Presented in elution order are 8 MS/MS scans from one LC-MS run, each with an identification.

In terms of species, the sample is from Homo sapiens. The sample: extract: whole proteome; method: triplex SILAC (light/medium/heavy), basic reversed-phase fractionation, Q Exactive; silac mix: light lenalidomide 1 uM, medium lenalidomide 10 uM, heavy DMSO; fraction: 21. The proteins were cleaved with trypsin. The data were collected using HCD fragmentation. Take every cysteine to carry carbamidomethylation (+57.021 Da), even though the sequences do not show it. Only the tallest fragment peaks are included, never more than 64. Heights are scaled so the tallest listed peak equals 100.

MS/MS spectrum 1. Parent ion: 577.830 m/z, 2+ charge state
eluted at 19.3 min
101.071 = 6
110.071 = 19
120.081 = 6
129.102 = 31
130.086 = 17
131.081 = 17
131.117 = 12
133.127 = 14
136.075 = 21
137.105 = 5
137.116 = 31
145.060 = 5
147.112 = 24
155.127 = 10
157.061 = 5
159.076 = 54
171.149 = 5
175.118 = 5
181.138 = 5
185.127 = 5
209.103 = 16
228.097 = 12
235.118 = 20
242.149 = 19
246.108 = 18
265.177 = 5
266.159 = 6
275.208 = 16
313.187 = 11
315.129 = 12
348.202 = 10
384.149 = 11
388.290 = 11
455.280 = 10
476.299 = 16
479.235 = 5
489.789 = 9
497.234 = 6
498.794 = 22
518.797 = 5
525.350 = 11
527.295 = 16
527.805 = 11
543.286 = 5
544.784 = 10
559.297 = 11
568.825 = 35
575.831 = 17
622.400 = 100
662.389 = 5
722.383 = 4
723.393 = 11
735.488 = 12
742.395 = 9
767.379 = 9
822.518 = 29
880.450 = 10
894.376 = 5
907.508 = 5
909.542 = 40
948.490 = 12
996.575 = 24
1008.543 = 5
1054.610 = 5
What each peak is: 147.11: y1+ +K, 275.21: y2+ +K, 388.29: y3+ +L, 525.35: y4+ +H, 622.40: y5+ +P, 735.49: y6+ +L, 822.52: y7+ +S, 909.54: y8+ +S, 455.28: y8++, 996.58: y9+ +S, 498.79: y9++, 159.08: b2+ +TG, 246.11: b3+ +S, 880.45: b9+, 1008.54: b10+ +K, 129.10: y1-H2O+, 130.09: y1-NH3+, 489.79: y9-H2O++, 518.80: y10-NH3++, 228.10: b3-H2O+, 315.13: b4-H2O+, 131.08: a2+, 568.83: parent-H2O++, 145.06: internal GS, 235.12: internal PH, 348.20: internal LPH, 476.30: internal PHLK, 110.07: immonium H
Candidate peptides:
1) TGSSSLPHLKK: almost certain

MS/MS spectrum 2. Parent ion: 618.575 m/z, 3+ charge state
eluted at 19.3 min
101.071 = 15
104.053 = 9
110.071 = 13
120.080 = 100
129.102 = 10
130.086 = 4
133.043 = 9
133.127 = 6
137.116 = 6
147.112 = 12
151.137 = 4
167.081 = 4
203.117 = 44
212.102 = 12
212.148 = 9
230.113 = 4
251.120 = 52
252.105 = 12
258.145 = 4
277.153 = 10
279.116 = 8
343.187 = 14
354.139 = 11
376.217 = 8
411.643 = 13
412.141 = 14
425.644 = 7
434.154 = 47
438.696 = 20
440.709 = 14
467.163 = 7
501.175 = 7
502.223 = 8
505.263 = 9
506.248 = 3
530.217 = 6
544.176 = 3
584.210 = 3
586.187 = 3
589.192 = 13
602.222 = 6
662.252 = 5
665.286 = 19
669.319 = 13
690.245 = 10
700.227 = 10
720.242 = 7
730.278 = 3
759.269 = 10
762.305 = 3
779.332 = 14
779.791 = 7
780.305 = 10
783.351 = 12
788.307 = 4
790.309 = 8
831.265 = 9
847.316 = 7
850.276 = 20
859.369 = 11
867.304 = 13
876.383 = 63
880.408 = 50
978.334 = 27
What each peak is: 147.11: y1+ +K, 376.22: y3+ +TQ, 505.26: y4+ +E, 665.29: y5+ +C, 779.33: y6+ +N, 876.38: y7+ +P, 438.70: y7++, 788.31: y12++, 279.12: b2+ +FM, 530.22: b4+ +NH, 690.25: b5+ +C, 850.28: b6+ +C, 425.64: b6++, 978.33: b7+ +Q, 129.10: y1-H2O+, 130.09: y1-NH3+, 258.15: y2-NH3+, 762.31: y6-NH3+, 779.79: y12-NH3++, 251.12: a2+, 502.22: a4+, 662.25: a5+, 212.10: internal PN, 230.11: internal TQ, 412.14: internal NHC, 501.18: internal PNCE, 586.19: internal HCCQ, 602.22: internal PNCET, 730.28: internal PNCETQ, 101.07: immonium Q, 104.05: immonium M, 110.07: immonium H, 120.08: immonium F, 133.04: immonium C(cam)
Candidate peptides:
1) FMNHCCQPNCETQK: almost certain

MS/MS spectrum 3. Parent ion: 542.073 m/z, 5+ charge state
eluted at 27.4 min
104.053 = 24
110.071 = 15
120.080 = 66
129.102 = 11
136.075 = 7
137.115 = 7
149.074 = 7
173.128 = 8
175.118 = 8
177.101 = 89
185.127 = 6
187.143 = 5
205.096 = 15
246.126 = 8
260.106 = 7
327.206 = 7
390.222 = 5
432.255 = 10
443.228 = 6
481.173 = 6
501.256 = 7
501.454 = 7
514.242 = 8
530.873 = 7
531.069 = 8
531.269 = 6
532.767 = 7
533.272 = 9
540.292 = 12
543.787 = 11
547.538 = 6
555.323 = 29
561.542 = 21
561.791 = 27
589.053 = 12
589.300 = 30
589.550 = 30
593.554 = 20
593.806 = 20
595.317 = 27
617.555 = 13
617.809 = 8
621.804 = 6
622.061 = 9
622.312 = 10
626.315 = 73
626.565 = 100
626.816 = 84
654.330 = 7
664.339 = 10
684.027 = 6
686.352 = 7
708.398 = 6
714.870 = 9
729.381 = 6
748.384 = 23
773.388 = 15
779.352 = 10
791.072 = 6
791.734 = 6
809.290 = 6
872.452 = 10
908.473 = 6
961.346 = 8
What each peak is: 175.12: y1+ +R, 432.26: y3+ +KE, 595.32: y4+ +Y, 708.40: y5+ +I, 390.22: y6++ +A, 908.47: y7+ +E, 729.38: y17+++, 748.38: y18+++ +G, 791.07: y19+++ +Q, 501.26: y20^5 +M, 205.10: b2+ +GF, 514.24: b9++, 177.10: a2+, 104.05: immonium M, 110.07: immonium H, 120.08: immonium F, 136.08: immonium Y, 501.45: y20^5 iso1
Candidate peptides:
1) GFMQGHVNRQEKEEKEAIYKER: almost certain

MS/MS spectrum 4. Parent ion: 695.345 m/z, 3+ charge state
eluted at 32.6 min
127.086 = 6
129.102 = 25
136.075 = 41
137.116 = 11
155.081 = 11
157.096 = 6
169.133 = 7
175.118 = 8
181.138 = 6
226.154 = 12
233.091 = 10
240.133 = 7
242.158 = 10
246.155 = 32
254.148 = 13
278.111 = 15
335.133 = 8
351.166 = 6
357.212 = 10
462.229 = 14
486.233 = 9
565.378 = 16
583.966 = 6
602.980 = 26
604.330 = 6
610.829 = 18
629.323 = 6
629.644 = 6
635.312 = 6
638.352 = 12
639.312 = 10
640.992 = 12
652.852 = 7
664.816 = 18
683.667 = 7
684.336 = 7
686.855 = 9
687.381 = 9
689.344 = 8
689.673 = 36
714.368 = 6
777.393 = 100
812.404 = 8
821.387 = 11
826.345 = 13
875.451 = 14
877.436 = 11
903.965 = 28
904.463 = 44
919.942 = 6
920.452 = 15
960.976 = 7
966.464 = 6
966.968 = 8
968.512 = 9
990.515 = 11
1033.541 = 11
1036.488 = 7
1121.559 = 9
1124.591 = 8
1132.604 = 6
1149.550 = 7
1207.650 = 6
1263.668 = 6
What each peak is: 175.12: y1+ +R, 246.16: y2+ +A, 462.23: y4+ +SE, 664.82: y12++, 777.39: y14++ +PK, 875.45: y16++ +PV, 903.97: y17++ +G, 602.98: y17+++, 960.98: y18++ +N, 640.99: y18+++, 278.11: b2+ +YN, 335.13: b3+ +G, 919.94: b17++, 689.34: parent-H2O+++, 689.67: parent-NH3+++, 254.15: internal GPV, 136.08: immonium Y, 904.46: y17++ iso1
Candidate peptides:
1) YNGPVPKPRPGACIDSEAR: highly likely

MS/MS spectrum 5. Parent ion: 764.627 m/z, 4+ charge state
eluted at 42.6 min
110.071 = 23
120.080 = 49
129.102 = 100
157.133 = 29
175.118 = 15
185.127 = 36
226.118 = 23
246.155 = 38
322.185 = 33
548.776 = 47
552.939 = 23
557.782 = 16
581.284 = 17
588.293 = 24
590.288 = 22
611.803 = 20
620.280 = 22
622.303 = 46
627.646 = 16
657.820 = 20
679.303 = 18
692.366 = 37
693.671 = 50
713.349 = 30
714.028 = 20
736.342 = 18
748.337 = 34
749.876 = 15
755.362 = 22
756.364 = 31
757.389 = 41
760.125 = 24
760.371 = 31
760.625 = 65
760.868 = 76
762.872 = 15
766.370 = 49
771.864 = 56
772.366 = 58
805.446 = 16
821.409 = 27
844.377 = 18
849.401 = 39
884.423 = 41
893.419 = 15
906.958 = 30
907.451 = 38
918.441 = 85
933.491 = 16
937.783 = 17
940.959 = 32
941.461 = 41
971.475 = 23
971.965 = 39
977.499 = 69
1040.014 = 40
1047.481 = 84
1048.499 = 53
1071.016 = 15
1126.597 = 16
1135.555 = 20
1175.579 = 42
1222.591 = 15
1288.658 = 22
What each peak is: 175.12: y1+ +R, 246.16: y2+ +A, 620.28: y5+ +NME, 748.34: y6+ +Q, 918.44: y8+ +GL, 1047.48: y9+ +E, 1175.58: y10+ +K, 588.29: y10++, 1288.66: y11+ +L, 757.39: y13++ +PQ, 581.28: y15+++ +NN, 906.96: y16++ +A, 971.48: y17++ +E, 1040.01: y18++ +H, 693.67: y18+++, 679.30: b5+, 849.40: b7+ +GL, 977.50: b8+ +K, 557.78: b9++ +H, 622.30: b10++ +E, 657.82: b11++ +A, 771.86: b13++ +NN, 884.42: b15++ +PQ, 940.96: b16++ +L, 627.65: b16+++, 713.35: b18+++ +KE, 548.78: b9-H2O++, 821.41: a7+, 760.13: parent-H2O++++, 760.37: parent-NH3++++, 226.12: internal PQ, 110.07: immonium H, 760.63: parent-NH3++++ iso1, 772.37: b13++ iso1, 941.46: b16++ iso1
Candidate peptides:
1) RTYEEGLKHEANNPQLKEGLQNMEAR: almost certain

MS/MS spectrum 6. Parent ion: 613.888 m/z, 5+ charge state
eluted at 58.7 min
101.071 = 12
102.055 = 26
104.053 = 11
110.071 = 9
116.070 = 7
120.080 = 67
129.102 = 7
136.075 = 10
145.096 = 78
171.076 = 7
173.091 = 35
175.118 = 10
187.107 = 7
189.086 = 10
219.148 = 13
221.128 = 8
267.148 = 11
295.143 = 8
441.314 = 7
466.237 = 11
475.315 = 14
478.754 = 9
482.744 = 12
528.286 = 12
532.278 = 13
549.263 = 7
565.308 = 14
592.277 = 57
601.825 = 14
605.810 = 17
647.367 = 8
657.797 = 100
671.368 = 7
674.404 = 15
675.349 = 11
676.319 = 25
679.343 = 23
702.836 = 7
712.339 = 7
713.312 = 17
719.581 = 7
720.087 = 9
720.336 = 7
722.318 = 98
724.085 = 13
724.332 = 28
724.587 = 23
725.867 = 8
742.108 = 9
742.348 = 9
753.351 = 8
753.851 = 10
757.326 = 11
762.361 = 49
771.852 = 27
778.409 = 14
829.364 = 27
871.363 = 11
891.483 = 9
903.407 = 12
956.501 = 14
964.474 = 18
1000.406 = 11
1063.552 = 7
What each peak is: 175.12: y1+ +R, 466.24: y3+ +YQ, 565.31: y4+ +V, 592.28: y9++, 657.80: y10++ +M, 722.32: y11++ +E, 771.85: y12++ +V, 829.36: y13++ +D, 173.09: b2+ +TA, 762.36: b14++, 713.31: y11-H2O++, 753.35: b14-H2O++, 753.85: b14-NH3++, 145.10: a2+, 171.08: internal ST-H2O, 189.09: internal ST, 101.07: immonium Q, 102.06: immonium E, 104.05: immonium M, 120.08: immonium F, 136.08: immonium Y
Candidate peptides:
1) TASTEADKKLSEFDVEMSMREDVYQR: highly likely

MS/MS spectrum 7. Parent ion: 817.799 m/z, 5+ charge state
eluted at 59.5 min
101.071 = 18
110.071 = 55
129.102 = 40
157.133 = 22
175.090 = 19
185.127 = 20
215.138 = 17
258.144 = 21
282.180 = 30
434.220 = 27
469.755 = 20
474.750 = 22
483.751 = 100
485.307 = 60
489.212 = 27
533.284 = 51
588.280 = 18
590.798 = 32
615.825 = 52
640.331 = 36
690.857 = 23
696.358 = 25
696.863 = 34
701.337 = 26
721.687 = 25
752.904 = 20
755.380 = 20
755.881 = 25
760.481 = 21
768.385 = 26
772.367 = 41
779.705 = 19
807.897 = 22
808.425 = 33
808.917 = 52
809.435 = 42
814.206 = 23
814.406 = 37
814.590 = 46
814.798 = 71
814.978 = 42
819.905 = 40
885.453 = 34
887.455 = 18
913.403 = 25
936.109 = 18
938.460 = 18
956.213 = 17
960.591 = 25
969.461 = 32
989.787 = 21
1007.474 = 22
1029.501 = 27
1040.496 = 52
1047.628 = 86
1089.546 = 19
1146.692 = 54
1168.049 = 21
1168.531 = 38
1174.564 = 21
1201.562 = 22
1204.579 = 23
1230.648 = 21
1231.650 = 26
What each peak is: 485.31: y4+, 887.46: y7+ +CEL, 1174.56: y10+ +DAT, 721.69: y18+++, 1168.05: y20++ +GD, 936.11: y24+++, 1007.47: y26+++ +DV, 1040.50: y27+++ +V, 434.22: b7++, 483.75: b8++ +V, 533.28: b9++ +V, 590.80: b10++ +D, 640.33: b11++ +V, 690.86: b12++ +T, 755.38: b13++ +E, 129.10: y1-H2O+, 258.14: y2-NH3+, 474.75: b8-H2O++, 814.21: parent-H2O^5, 814.41: parent-NH3^5, 101.07: immonium Q, 110.07: immonium H, 755.88: b13++ iso1
Candidate peptides:
1) HKDKEQTVVDVTEQLGDCKLDSQEKDATCELPLQK: highly likely

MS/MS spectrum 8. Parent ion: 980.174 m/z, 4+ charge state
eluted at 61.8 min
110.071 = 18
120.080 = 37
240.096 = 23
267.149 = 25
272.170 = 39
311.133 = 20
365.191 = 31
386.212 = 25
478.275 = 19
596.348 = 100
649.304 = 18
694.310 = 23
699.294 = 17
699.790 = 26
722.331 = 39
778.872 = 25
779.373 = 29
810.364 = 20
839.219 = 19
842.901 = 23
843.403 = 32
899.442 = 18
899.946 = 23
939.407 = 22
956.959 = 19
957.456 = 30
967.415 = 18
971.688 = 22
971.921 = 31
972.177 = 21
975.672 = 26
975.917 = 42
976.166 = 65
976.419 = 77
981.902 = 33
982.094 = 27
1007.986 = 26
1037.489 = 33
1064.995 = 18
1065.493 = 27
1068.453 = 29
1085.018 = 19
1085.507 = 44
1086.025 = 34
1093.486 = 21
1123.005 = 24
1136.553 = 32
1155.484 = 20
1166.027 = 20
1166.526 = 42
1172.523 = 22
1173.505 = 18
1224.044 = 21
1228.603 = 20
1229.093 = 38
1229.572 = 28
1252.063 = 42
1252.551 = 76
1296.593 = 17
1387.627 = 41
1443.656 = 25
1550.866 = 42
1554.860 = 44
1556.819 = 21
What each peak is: 272.17: y2+ +PR, 386.21: y3+ +N, 596.35: y5+ +PI, 1037.49: y9+, 1136.55: y10+ +V, 1296.59: y11+ +C, 1443.66: y12+ +F, 722.33: y12++, 778.87: y13++ +I, 842.90: y14++ +Q, 899.44: y15++ +L, 956.96: y16++ +D, 1065.00: y18++ +DT, 1166.03: y20++ +SD, 1172.52: b10+, 240.10: b2-NH3+, 311.13: b3-NH3+, 810.36: b7-NH3+, 939.41: b8-NH3+, 1068.45: b9-NH3+, 1155.48: b10-NH3+, 699.29: b12-H2O++, 699.79: b12-NH3++, 975.67: parent-H2O++++, 975.92: parent-NH3++++, 110.07: immonium H, 120.08: immonium F, 779.37: y13++ iso1, 843.40: y14++ iso1, 899.95: y15++ iso1, 957.46: y16++ iso1, 976.17: parent-NH3++++ iso1, 976.42: parent-NH3++++ iso2, 1065.49: y18++ iso1, 1166.53: y20++ iso1
Candidate peptides:
1) QQAVREDEESNEGDSDDTDLQIFCVSCGHPINPR: highly likely